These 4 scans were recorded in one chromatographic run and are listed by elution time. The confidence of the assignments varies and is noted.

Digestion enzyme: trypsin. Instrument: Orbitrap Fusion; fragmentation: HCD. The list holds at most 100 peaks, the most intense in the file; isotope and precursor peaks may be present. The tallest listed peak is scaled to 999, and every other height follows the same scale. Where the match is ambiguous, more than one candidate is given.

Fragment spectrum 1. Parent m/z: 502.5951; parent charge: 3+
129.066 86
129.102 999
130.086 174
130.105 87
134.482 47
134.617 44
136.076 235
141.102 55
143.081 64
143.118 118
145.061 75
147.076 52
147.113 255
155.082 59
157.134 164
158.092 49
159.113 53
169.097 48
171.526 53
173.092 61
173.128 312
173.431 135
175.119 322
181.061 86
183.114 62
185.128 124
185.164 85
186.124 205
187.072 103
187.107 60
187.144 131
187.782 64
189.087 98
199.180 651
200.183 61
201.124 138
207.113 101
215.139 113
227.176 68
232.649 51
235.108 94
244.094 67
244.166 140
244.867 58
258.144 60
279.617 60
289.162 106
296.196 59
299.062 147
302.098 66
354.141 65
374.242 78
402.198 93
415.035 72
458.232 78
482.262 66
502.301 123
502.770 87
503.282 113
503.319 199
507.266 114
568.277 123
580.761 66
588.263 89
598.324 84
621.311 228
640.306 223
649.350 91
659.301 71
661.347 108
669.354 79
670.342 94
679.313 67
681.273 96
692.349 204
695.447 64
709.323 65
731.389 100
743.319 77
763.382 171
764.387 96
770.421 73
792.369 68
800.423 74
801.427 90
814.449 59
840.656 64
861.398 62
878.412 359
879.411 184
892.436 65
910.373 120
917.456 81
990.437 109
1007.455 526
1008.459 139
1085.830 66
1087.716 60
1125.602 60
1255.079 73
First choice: LISGKEDAANNFAR (confidence 0.99)
PTMs: none; Monoisotopic mass: 1504.7634 Da; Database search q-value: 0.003; Residues the ladder does not order: S3-G4, N11-A13
Annotation:
- y1, 175.119
- y4, 507.266
- y5, 621.311
- y6, 692.349
- y7, 763.382
- y8, 878.412
- y9, 1007.455
- y10^2, 568.277
- y12^2, 640.306
- b2, 227.176
- y1-NH3, 158.092
- y9-NH3, 990.437
- b3-H2O, 296.196
- a2, 199.180
- internal ISG, 258.144
- internal SGKE, 402.198
- a2 iso1, 200.183
- y7 iso1, 764.387
- y8 iso1, 879.411
- y9 iso1, 1008.459

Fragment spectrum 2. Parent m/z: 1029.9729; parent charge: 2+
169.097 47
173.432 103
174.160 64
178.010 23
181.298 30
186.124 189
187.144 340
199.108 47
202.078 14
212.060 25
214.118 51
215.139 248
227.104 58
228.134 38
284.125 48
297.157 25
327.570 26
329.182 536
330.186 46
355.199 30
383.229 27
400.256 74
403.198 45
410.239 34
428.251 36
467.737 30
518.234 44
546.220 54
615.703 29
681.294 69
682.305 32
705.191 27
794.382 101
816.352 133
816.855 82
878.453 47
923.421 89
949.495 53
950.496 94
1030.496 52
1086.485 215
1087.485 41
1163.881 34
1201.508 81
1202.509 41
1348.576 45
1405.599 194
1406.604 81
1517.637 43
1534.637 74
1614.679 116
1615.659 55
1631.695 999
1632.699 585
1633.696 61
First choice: TINVPEGFDYELYNRND (confidence 0.99)
PTMs: none; Monoisotopic mass: 2057.9330 Da; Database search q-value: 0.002; Residues the ladder does not order: T1-I2, N14-D17
Annotation:
- y4, 518.234
- y5, 681.294
- y6, 794.382
- y7, 923.421
- y8, 1086.485
- y9, 1201.508
- y10, 1348.576
- y11, 1405.599
- y12, 1534.637
- y13, 1631.695
- y13^2, 816.352
- b2, 215.139
- b3, 329.182
- b4, 428.251
- y13-NH3, 1614.679
- b4-H2O, 410.239
- a2, 187.144
- a4, 400.256
- internal NV-CO, 186.124
- internal PE-CO, 199.108
- internal NV, 214.118
- internal PE, 227.104
- internal IN, 228.134
- internal PEG, 284.125
- internal PEGFD, 546.220
- b3 iso1, 330.186
- y13^2 iso1, 816.855
- y8 iso1, 1087.485
- y9 iso1, 1202.509
- y11 iso1, 1406.604
- y13 iso1, 1632.699
- y13 iso2, 1633.696

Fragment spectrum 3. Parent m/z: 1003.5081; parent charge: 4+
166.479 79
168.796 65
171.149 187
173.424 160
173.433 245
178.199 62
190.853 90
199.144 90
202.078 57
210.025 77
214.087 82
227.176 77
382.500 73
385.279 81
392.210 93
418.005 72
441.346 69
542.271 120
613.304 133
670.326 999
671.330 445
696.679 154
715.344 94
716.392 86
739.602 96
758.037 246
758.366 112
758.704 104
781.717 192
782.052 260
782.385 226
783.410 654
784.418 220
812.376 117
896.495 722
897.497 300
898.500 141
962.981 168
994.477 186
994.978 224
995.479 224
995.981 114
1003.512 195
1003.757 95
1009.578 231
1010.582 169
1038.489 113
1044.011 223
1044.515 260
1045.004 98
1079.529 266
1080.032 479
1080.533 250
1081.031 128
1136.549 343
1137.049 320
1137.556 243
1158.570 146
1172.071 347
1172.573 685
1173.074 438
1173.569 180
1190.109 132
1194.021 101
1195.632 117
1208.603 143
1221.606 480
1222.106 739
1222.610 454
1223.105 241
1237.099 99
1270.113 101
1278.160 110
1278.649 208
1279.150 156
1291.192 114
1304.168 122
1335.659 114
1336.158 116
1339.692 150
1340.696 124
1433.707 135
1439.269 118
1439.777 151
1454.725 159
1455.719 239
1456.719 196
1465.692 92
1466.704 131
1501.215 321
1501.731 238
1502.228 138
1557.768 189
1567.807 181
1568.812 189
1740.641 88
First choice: VVDSM[+15.9949]TNNLRPTRAEATDVANAVLDGSDAILLGAETHR with an M+2 precursor (confidence 0.65) or VVDSMTNNLRP[+15.9949]TRAEATDVANAVLDGSDAILLGAETHR with an M+2 precursor (confidence 0.25)
Annotation for the leading candidate:
- y4, 542.271
- y5, 613.304
- y6, 670.326
- y7, 783.410
- y7^2, 392.210
- y8, 896.495
- y9, 1009.578
- y11, 1195.632
- y13, 1339.692
- y14, 1454.725
- y15, 1567.807
- b2, 199.144
- b18^2, 994.477
- b19^2, 1044.011
- b20^2, 1079.529
- b21^2, 1136.549
- b21^3, 758.037
- b22^2, 1172.071
- b22^3, 781.717
- b23^2, 1221.606
- b25^2, 1335.659
- a2, 171.149
- internal IL, 227.176
- y6 iso1, 671.330
- b21^3 iso1, 758.366
- b21^3 iso2, 758.704
- b22^3 iso1, 782.052
- b22^3 iso2, 782.385
- y7 iso1, 784.418
- y8 iso1, 897.497
- y8 iso2, 898.500
- b18^2 iso1, 994.978
- b18^2 iso2, 995.479
- b18^2 iso3, 995.981
- y9 iso1, 1010.582
- b19^2 iso1, 1044.515
- b20^2 iso1, 1080.032
- b20^2 iso2, 1080.533
- b20^2 iso3, 1081.031
- b21^2 iso1, 1137.049
- b21^2 iso2, 1137.556
- b22^2 iso1, 1172.573
- b22^2 iso2, 1173.074
- b22^2 iso3, 1173.569
- b23^2 iso1, 1222.106
- b23^2 iso2, 1222.610
- b23^2 iso3, 1223.105
- b25^2 iso1, 1336.158
- y13 iso1, 1340.696
- y14 iso1, 1455.719
- y14 iso2, 1456.719
- y15 iso1, 1568.812

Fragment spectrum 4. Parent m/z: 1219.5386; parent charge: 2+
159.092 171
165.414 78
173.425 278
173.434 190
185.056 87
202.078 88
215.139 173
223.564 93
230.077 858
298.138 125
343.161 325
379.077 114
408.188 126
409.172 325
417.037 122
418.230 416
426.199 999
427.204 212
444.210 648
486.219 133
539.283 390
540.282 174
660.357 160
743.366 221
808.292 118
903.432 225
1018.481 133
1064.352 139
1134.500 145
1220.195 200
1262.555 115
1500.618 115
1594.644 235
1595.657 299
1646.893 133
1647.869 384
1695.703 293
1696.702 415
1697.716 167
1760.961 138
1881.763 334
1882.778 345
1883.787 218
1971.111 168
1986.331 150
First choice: DNLTLWTSDMQDDAADDIKEAA (confidence 0.90)
PTMs: none; Monoisotopic mass: 2437.0591 Da; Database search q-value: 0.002; Residues the ladder does not order: D1-N2, S8-D12, A14-I18, K19-A22
Annotation:
- y4, 418.230
- y9, 903.432
- y10, 1018.481
- y15, 1594.644
- y16, 1695.703
- y17, 1881.763
- b2, 230.077
- b3, 343.161
- b4, 444.210
- b6, 743.366
- b4-H2O, 426.199
- b5-H2O, 539.283
- internal LT, 215.139
- W immonium, 159.092
- b4-H2O iso1, 427.204
- b5-H2O iso1, 540.282
- y15 iso1, 1595.657
- y16 iso1, 1696.702
- y16 iso2, 1697.716
- y17 iso1, 1882.778
- y17 iso2, 1883.787